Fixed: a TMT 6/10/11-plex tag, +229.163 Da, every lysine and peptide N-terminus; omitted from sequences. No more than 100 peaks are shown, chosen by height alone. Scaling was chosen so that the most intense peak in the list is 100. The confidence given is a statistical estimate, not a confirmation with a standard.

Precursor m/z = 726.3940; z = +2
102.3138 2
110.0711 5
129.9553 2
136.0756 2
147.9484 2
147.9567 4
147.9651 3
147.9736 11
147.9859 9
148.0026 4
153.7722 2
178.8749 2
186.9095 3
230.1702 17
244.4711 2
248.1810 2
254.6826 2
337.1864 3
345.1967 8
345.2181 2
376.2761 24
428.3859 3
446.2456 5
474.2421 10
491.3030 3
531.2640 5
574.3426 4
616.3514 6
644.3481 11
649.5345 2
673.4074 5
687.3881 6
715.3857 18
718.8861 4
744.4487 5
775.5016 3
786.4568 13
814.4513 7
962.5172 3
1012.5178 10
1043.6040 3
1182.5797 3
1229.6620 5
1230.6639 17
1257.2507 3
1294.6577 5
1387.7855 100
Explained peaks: 230.1702 whole tag | 345.1967 b1+ | 376.2761 y1+ | 446.2456 a2+ | 474.2421 b2+ | 491.3030 y2+ | 531.2640 b3+ | 574.3426 y3-CH4SO+ | 616.3514 a4+ | 644.3481 b4+ | 673.4074 y4-CH4SO+ | 687.3881 a5+ | 715.3857 b5+ | 744.4487 y5-CH4SO+ | 786.4568 a6+ | 814.4513 b6+ | 1012.5178 b8-CH4SO+
Assignment: DEGLAVM(+15.99)DK - almost certain, 99%
Mods: oxidation on M7; Molecular formula: C56[13C]8H108N12[15N]2O21S; Monoisotopic mass: 1450.7743 Da; Bond coverage: 8 of 8; Measured neutral mass: 1450.773 Da

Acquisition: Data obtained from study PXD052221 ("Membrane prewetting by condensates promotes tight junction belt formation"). The material is from Canis lupus familiaris. Peptides were generated by digestion with trypsin. Instrument used: Orbitrap Fusion Lumos.